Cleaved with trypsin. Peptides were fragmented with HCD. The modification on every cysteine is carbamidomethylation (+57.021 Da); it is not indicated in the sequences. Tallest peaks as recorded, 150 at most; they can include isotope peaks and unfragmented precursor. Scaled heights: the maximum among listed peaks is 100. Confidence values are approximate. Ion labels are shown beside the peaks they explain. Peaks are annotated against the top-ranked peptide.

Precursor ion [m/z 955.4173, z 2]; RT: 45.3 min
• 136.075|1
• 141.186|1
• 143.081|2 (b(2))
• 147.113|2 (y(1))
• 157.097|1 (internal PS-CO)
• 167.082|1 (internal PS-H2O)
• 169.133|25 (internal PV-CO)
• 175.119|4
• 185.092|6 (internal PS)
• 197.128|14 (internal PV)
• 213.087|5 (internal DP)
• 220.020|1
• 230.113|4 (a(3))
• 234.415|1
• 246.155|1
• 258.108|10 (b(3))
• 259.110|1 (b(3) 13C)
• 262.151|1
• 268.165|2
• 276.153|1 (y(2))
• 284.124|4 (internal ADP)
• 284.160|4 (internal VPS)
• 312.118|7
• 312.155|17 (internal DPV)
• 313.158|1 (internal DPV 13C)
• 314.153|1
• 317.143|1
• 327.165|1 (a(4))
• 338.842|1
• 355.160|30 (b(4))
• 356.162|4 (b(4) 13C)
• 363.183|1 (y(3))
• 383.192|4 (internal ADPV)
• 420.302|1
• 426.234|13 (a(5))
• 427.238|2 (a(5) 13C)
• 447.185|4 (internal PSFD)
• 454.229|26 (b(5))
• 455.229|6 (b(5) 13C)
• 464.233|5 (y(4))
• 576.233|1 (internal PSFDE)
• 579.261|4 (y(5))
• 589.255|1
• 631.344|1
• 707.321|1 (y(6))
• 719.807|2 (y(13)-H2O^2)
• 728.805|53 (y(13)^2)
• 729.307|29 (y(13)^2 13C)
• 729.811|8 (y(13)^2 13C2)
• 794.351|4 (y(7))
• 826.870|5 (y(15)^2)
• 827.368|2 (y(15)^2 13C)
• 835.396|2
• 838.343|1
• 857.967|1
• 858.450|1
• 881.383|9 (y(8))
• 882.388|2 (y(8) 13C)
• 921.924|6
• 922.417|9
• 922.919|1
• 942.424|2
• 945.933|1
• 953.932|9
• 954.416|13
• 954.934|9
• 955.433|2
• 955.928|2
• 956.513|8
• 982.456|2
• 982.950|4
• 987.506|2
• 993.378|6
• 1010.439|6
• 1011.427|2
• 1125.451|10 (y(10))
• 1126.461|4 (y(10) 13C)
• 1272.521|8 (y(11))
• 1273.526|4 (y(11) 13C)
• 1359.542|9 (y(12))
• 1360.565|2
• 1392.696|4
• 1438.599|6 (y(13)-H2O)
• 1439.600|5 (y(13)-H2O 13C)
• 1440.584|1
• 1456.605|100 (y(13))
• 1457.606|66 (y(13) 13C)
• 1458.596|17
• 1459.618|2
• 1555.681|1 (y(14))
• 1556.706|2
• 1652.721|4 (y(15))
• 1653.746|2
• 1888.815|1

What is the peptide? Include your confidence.
AADPVPSFDESSQDTSEK [almost certain, 99%]

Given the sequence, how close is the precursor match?
The m/z calculates to 955.4185, so the error is -1.3 ppm.